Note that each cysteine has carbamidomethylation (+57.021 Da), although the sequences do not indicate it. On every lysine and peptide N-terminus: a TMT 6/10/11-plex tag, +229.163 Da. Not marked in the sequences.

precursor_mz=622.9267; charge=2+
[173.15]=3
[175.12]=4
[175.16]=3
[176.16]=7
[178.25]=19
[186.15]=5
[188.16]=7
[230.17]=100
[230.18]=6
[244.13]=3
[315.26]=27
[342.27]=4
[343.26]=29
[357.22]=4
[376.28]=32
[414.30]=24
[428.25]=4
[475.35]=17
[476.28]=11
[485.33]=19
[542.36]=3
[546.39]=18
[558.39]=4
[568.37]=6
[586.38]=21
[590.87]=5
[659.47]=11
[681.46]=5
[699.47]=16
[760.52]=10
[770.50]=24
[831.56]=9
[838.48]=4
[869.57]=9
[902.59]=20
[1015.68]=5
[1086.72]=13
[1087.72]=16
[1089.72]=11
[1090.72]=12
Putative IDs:
  IAATLAVK: almost certain
Chemical formula: C52[13C]8H107N11[15N]2O14 | Monoisotopic mass: 1243.8270 Da | Explained intensity: 74% | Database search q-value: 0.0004 | From protein: ATPase (Dhaf_4501, B8FWK4) | Taxon: Desulfitobacterium hafniense
Peak labels:
[173.15]=3 = none
[175.12]=4 = none
[175.16]=3 = none
[176.16]=7 = none
[178.25]=19 = none
[186.15]=5 = none
[188.16]=7 = none
[230.17]=100 = intact tag
[230.18]=6 = none
[244.13]=3 = int AAT
[315.26]=27 = a_1
[342.27]=4 = none
[343.26]=29 = b_1
[357.22]=4 = int AATL
[376.28]=32 = y_1
[414.30]=24 = b_2
[428.25]=4 = none
[475.35]=17 = y_2
[476.28]=11 = none
[485.33]=19 = b_3
[542.36]=3 = none
[546.39]=18 = y_3
[558.39]=4 = a_4
[568.37]=6 = b_4-H2O
[586.38]=21 = b_4
[590.87]=5 = none
[659.47]=11 = y_4
[681.46]=5 = b_5-H2O
[699.47]=16 = b_5
[760.52]=10 = y_5
[770.50]=24 = b_6
[831.56]=9 = y_6
[838.48]=4 = none
[869.57]=9 = b_7
[902.59]=20 = y_7
[1015.68]=5 = none
[1086.72]=13 = none
[1087.72]=16 = none
[1089.72]=11 = none
[1090.72]=12 = none

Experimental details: Taxonomy: Desulfitobacterium hafniense DCB-2. Conditions of this sample: strain: DCB-2; material: cells; extract: OFF-Gel peptide fraction; fraction: 12. Protein cleavage by trypsin. Fragment spectra were generated by HCD and measured on Orbitrap Fusion Lumos.